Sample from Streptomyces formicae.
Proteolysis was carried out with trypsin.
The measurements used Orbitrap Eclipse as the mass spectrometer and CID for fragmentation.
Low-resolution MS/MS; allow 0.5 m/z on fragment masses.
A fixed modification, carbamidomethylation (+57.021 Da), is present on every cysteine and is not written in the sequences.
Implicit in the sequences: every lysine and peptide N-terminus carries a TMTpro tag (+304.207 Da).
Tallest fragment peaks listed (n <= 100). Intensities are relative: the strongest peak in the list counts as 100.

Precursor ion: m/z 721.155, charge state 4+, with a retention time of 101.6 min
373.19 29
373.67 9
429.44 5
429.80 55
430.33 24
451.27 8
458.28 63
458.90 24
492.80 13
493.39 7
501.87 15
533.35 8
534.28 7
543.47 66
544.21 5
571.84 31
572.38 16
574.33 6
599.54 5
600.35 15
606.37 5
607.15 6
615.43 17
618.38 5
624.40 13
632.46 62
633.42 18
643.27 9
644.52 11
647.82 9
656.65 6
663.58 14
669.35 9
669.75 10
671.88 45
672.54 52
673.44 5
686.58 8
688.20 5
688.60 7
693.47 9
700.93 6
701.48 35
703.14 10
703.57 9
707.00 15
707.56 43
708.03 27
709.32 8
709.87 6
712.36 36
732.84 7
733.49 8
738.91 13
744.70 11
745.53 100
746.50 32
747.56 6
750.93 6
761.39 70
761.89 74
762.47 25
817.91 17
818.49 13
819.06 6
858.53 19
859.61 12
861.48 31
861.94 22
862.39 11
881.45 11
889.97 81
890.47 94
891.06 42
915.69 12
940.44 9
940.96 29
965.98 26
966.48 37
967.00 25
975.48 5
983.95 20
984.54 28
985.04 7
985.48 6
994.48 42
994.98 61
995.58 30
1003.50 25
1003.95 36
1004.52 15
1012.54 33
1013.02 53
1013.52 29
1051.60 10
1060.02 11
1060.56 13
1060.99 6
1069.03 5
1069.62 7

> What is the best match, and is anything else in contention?
DIVILGSTGSIGTQAIDLVLSHPDR (very strong, 99%)

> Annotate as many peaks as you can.
- 745.53: b4
- 890.47: y17(2+)
- 761.89: y14(2+)
- 632.46: b3
- 1013.02: y20(2+)
- 746.50: b4 isotope
- 861.48: y16(2+)
- 983.95: y19(2+)
- 858.53: b5
- 633.42: b3 isotope
- 817.91: y15(2+)
- 915.69: b6
- 1051.60: y9
- 940.44: y18(2+)
- 709.32: b12(2+)
- 533.35: b2
- 732.84: y13(2+)
- 618.38: y11(2+)
- 1069.03: y21(2+)

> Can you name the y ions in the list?
y9, y11, y13, y14, y15, y16, y17, y18, y19, y20 and y21.

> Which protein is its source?
1-deoxy-D-xylulose 5-phosphate reductoisomerase (dxr, A0A291QH61), residues 52 to 76.

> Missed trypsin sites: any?
No missed sites.